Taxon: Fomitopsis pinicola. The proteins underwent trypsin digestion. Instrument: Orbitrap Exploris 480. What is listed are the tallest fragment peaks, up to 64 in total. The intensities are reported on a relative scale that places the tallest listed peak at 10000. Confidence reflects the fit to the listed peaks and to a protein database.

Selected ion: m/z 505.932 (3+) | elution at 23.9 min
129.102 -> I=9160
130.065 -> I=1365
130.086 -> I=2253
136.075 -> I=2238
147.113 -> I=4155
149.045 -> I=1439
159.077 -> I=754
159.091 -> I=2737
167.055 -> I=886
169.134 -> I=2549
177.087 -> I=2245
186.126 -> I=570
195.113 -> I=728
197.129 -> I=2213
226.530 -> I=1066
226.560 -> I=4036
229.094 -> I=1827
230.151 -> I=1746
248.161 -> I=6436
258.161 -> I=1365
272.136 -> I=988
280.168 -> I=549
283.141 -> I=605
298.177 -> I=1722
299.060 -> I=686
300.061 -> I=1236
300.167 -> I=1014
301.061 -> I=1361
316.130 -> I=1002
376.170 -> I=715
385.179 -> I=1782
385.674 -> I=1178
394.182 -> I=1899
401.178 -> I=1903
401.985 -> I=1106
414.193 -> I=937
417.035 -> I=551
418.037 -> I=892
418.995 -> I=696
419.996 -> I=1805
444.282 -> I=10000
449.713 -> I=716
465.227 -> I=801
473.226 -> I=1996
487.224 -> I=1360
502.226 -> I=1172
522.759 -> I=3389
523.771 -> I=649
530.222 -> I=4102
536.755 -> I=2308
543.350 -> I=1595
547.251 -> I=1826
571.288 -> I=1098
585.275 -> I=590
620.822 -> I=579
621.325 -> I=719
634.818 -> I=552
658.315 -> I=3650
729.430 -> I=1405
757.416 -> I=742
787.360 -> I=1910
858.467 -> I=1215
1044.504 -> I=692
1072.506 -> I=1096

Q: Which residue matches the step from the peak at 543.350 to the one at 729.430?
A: Between the peaks lies a gap of 186.080, matching tryptophan (W), for which the residue mass is 186.079.

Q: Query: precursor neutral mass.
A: First m/z − 1.00728, then × 3: 1514.774 Da.

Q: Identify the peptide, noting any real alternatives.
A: RDEEKEWVPVTK (confident)

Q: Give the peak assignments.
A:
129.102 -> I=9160 y1-18
130.065 -> I=1365 n/a
130.086 -> I=2253 y1-17
136.075 -> I=2238 n/a
147.113 -> I=4155 y1
149.045 -> I=1439 n/a
159.077 -> I=754 n/a
159.091 -> I=2737 immonium W
167.055 -> I=886 n/a
169.134 -> I=2549 VP-28 internal
177.087 -> I=2245 n/a
186.126 -> I=570 n/a
195.113 -> I=728 n/a
197.129 -> I=2213 VP internal
226.530 -> I=1066 n/a
226.560 -> I=4036 n/a
229.094 -> I=1827 n/a
230.151 -> I=1746 y2-18
248.161 -> I=6436 y2
258.161 -> I=1365 n/a
272.136 -> I=988 b2
280.168 -> I=549 n/a
283.141 -> I=605 n/a
298.177 -> I=1722 PVT internal
299.060 -> I=686 n/a
300.061 -> I=1236 n/a
300.167 -> I=1014 n/a
301.061 -> I=1361 n/a
316.130 -> I=1002 EW internal
376.170 -> I=715 n/a
385.179 -> I=1782 b6-18^2
385.674 -> I=1178 n/a
394.182 -> I=1899 b6^2
401.178 -> I=1903 b3
401.985 -> I=1106 n/a
414.193 -> I=937 n/a
417.035 -> I=551 n/a
418.037 -> I=892 n/a
418.995 -> I=696 n/a
419.996 -> I=1805 n/a
444.282 -> I=10000 y4
449.713 -> I=716 n/a
465.227 -> I=801 n/a
473.226 -> I=1996 n/a
487.224 -> I=1360 b7^2
502.226 -> I=1172 a4
522.759 -> I=3389 n/a
523.771 -> I=649 n/a
530.222 -> I=4102 b4
536.755 -> I=2308 b8^2
543.350 -> I=1595 y5
547.251 -> I=1826 n/a
571.288 -> I=1098 n/a
585.275 -> I=590 n/a
620.822 -> I=579 n/a
621.325 -> I=719 n/a
634.818 -> I=552 b10^2
658.315 -> I=3650 b5
729.430 -> I=1405 y6
757.416 -> I=742 n/a
787.360 -> I=1910 b6
858.467 -> I=1215 y7
1044.504 -> I=692 a8
1072.506 -> I=1096 b8